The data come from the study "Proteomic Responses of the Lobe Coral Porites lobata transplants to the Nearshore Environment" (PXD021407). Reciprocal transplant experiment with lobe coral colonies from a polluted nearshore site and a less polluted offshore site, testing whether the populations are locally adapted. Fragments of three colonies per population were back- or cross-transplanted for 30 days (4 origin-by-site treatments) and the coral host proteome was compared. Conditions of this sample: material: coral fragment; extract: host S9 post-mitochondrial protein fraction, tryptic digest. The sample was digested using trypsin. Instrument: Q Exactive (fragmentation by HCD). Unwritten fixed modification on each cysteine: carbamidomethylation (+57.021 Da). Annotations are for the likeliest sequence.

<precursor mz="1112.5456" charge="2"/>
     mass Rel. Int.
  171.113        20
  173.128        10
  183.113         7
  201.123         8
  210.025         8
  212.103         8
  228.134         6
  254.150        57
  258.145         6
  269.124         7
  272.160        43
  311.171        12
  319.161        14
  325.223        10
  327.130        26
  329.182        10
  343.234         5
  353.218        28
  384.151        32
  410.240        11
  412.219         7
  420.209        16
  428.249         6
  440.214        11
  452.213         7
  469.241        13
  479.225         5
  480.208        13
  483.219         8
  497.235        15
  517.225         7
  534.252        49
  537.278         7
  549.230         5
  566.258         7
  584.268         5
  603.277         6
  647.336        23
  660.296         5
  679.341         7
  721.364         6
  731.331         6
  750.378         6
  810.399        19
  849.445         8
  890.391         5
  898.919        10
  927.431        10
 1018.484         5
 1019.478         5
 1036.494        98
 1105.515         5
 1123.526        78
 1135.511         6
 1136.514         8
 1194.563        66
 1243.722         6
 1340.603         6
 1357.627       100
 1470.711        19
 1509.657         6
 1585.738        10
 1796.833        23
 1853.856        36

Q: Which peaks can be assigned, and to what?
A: y(3) +GDK 319.161; y(4) +T 420.209; y(5) +N 534.252; y(6) +I 647.336; y(7) +Y 810.399; y(9) +PE 1036.494; y(10) +S 1123.526; y(11) +A 1194.563; y(12) +Y 1357.627; y(13) +I 1470.711; y(14) +D 1585.738; y(16) +PN 1796.833; y(16)^2+ 898.919; y(17) +G 1853.856; y(17)^2+ 927.431; b(2) +AV 171.113; b(3) +T 272.160; b(5) +VG 428.249; y(5)-NH3 517.225; y(9)-H2O 1018.484; y(10)-H2O 1105.515; y(12)-NH3 1340.603; b(3)-H2O 254.150; b(4)-H2O 353.218; b(5)-H2O 410.240; b(9)-H2O 849.445; int(VT-CO) 173.128; int(VT-H2O) 183.113; int(VT) 201.123; int(PN) 212.103; int(IN) 228.134; int(TVG) 258.145; int(GPN) 269.124; int(INT-H2O) 311.171; int(PND) 327.130; int(INT) 329.182; int(GPND) 384.151; int(PNDI) 440.214; int(PNDIY) 603.277; y(9)-H2O iso1 1019.478

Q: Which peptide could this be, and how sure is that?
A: AVTVGPNDIYASPEYINTGDK
Posterior probability: 0.99
Lower-ranked matches: n/a

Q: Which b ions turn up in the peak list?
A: b2, b3 and b5.

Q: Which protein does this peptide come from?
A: Serine protease (PLOB_00008936, A0ABN8QNN2), residues 93 to 113.